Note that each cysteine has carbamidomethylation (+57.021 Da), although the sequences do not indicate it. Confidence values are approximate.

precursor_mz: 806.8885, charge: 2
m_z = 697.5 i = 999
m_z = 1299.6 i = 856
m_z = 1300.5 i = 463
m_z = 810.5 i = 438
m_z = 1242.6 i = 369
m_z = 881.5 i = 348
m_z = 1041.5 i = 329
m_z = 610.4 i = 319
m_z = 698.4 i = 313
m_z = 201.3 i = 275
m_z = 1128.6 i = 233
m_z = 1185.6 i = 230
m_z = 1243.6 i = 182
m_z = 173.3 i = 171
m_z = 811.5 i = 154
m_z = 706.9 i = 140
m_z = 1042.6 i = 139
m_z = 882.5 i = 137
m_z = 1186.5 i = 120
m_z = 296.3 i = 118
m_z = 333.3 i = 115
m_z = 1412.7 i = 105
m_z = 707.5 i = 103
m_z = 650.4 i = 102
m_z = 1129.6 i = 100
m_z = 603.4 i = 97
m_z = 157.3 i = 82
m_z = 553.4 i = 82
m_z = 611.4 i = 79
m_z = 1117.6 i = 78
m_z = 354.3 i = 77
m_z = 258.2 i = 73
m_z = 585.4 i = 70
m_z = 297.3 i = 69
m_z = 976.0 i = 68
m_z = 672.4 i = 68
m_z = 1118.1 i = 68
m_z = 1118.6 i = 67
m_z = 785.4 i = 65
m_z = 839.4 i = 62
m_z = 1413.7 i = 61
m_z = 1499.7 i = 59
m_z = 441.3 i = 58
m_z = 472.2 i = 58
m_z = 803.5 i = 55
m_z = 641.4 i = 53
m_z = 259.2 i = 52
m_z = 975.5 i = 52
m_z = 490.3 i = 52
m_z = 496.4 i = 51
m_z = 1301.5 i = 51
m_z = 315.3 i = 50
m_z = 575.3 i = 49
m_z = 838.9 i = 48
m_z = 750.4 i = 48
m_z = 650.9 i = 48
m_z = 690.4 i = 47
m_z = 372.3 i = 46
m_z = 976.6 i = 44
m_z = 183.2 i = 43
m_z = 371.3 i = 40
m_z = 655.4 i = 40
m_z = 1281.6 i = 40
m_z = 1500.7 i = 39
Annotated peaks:
697.5,y7
1299.6,y14
1300.5,y14 M+1
810.5,y8
1242.6,y13
881.5,y9
1041.5,y10
610.4,y6
698.4,y7 M+1
201.3,b2
1128.6,y11
1185.6,y12
1243.6,y13 M+1
173.3,a2
811.5,y8 M+1
706.9,y15^2+
882.5,y9 M+1
1186.5,y12 M+1
296.3,b3-H2O
333.3,y3
1412.7,y15
650.4,y14^2+
1129.6,y11 M+1
553.4,y5
611.4,y6 M+1
1117.6,b13
354.3,b4-NH3
258.2,y2-H2O
785.4,b9-H2O
1413.7,y15 M+1
1499.7,y16
441.3,y9^2+
803.5,b9
975.5,a11
496.4,y4
315.3,y3-H2O
750.4,y16^2+
183.2,b2-H2O
371.3,b4
1281.6,y14-H2O
1500.7,y16 M+1
Peptide call: ISIGGGSCAISGGYGSR[Methyl], probability 85%
Modifications: methylation on R17
Calculated monoisotopic mass: 1611.7675 Da
Share of listed intensity explained: 84%
Bond coverage: 14 of 16
Measured neutral mass: 1611.762 Da
Residues the ladder does not order: G15-R17

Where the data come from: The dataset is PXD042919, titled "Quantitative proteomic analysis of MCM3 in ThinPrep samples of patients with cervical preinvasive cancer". Organism: Homo sapiens. Pilot clinical proteomics study testing whether proteins measured in residual ThinPrep cervical cytology samples (notably MCM3 and EVPL) can discriminate women with no lesion (NILM), ASC-US and low-grade lesion or worse (≥LSIL). These runs are the label-free DDA shotgun analyses of individual patient ThinPrep samples, measured in monthly batches on two Orbitrap instruments; targeted PRM was used for quantification. Experimental condition: material: cervical cytology cells (ThinPrep liquid-based sample); method: Orbitrap Fusion, DDA. The proteins underwent trypsin digestion. MS2 resolution: low (0.5 m/z tolerance).